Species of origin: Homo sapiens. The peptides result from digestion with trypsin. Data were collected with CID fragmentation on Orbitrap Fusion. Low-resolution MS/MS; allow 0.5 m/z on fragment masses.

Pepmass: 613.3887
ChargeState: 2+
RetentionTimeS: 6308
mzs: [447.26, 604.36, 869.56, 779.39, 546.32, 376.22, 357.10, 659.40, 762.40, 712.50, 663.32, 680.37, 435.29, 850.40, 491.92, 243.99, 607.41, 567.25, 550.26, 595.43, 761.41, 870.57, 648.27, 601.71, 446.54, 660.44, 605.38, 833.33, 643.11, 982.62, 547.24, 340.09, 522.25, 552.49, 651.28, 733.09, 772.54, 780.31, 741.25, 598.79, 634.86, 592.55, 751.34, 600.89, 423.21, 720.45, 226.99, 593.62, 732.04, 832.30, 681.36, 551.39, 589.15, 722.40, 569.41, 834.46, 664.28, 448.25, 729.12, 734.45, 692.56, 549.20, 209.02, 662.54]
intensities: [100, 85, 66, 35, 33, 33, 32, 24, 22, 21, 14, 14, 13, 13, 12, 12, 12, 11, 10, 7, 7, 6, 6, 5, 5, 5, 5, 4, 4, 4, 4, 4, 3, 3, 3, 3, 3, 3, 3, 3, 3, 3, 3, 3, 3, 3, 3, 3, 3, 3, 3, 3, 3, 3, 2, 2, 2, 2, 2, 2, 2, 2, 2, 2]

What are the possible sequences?
QDLPILVAK[TMT6plex] (prob. 0.99)

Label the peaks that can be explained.
447.26 (y2); 604.36 (precursor-H2O(2+)); 869.56 (y6); 779.39 (b7); 546.32 (y3); 376.22 (y1); 357.10 (b3); 659.40 (y4); 762.40 (b7-NH3); 663.32 (b6-NH3); 680.37 (b6); 435.29 (y6(2+)); 850.40 (b8); 491.92 (y7(2+)); 243.99 (b2); 567.25 (b5); 550.26 (b5-NH3); 761.41 (b7-H2O); 870.57 (y6 iso1); 660.44 (y4 iso1); 833.33 (b8-NH3); 982.62 (y7); 547.24 (y3 iso1); 340.09 (b3-NH3); 772.54 (y5); 780.31 (b7 iso1); 226.99 (b2-NH3); 681.36 (b6 iso1); 551.39 (b5-NH3 iso1); 834.46 (b8-NH3 iso1); 664.28 (b6-NH3 iso1); 448.25 (y2 iso1); 549.20 (b5-H2O)

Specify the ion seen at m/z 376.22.
Ion y1 is the peak at m/z 376.22: the last residue (K), charge 1+.

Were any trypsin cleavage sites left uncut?
Zero.